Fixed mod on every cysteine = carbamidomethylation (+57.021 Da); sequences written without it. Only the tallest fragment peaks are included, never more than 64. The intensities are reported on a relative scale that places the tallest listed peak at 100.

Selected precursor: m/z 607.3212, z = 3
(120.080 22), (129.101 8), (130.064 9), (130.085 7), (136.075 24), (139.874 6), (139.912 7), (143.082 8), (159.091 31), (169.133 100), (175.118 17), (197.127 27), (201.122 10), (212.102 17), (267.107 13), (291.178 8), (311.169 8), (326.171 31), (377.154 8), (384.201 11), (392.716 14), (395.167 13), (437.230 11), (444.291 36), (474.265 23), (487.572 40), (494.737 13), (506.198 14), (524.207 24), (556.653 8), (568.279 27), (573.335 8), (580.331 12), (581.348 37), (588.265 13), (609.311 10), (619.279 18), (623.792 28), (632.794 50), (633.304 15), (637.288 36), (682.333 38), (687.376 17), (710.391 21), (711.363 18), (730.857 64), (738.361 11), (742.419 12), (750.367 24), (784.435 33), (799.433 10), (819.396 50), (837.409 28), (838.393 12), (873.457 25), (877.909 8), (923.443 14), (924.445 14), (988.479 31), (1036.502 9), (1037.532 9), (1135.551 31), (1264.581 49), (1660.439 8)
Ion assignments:
  175.118 y1
  474.265 y4
  573.335 y5
  687.376 y6
  784.435 y7
  392.716 y7²⁺
  580.331 b5
  711.363 b6
  923.443 b8
  384.201 y7-NH3²⁺
  924.445 b8 isotope
Possible identities:
#1 VVIHMMPDLPNVGLER (90%)
Modified residues: none; Molecular formula: C80H134N22O22S2; Monoisotopic mass: 1818.9484 Da; Share of listed intensity explained: 13%; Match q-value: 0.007; Species: Caenorhabditis elegans; Measured neutral mass: 1818.942 Da; Order taken from the database: V1-M5, P7-D8, G13-E15

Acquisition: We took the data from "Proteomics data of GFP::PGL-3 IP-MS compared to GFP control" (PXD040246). The sample was sourced from Caenorhabditis elegans. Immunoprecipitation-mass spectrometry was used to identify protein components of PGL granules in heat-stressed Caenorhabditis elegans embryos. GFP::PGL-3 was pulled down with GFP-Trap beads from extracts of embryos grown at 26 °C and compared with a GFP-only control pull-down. The proteins underwent trypsin digestion. The instrument was Orbitrap Exploris 480, and the fragmentation method was HCD.